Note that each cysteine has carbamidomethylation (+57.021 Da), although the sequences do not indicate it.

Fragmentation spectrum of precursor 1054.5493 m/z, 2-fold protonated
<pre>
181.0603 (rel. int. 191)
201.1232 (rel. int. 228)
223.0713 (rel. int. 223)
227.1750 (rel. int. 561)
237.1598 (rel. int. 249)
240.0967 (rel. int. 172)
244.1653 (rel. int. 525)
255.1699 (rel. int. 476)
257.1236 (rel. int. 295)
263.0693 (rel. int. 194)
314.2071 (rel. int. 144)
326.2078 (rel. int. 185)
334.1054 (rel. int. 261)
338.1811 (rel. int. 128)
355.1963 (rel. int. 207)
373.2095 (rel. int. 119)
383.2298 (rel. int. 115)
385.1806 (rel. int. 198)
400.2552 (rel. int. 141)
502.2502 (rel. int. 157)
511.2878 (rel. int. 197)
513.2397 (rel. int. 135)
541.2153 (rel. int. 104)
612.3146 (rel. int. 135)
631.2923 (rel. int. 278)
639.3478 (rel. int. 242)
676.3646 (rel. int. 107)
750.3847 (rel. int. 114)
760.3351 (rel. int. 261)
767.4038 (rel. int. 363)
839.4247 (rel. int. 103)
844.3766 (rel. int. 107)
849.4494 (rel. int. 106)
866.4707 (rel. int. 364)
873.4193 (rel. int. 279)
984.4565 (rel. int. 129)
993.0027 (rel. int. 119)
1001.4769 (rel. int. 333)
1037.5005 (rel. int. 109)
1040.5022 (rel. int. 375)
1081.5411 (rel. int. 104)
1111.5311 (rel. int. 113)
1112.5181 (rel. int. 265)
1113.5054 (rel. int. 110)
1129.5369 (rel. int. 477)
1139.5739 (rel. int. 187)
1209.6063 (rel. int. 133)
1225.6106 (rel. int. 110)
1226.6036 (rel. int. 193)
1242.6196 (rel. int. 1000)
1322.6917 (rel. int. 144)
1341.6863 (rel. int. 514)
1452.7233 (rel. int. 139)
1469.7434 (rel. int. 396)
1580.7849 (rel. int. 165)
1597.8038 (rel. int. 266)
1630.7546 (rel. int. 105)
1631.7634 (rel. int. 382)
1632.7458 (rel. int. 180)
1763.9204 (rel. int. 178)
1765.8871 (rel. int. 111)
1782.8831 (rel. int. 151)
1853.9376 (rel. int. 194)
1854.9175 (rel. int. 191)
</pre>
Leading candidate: [Acetyl]-LVAGQQQVLQQLEEEEPK [55%]
Explained peaks: 227.18 = a2+, 237.16 = b2-H2O+, 244.17 = y2+, 255.17 = b2+, 257.12 = QQ internal, 326.21 = b3+, 355.20 = y3-H2O+, 373.21 = y3+, 383.23 = b4+, 385.18 = QQQ internal, 502.25 = y4+, 511.29 = b5+, 631.29 = y5+, 639.35 = b6+, 750.38 = b7-NH3+, 760.34 = y6+, 767.40 = b7+, 849.45 = b8-NH3+, 866.47 = b8+, 873.42 = y7+, 984.46 = y8-NH3+, 1001.48 = y8+, 1111.53 = y9-H2O+, 1112.52 = y9-NH3+, 1129.54 = y9+, 1242.62 = y10+, 1341.69 = y11+, 1452.72 = y12-NH3+, 1469.74 = y12+, 1580.78 = y13-NH3+, 1597.80 = y13+, 1782.88 = y15+, 1853.94 = y16+

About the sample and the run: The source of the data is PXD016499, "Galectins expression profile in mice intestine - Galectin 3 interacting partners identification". The sample was prepared from Mus musculus. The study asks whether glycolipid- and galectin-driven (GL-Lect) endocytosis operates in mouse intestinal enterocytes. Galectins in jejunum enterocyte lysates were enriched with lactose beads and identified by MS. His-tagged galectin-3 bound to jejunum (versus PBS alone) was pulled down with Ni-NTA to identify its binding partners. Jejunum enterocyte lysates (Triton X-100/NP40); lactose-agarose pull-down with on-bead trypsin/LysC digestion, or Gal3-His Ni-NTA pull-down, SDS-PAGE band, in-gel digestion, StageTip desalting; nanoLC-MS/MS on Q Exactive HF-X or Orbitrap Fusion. Conditions of this sample: strain: C57BL/6; material: jejunum enterocytes. The digest was prepared with trypsin. Fragmentation type: HCD.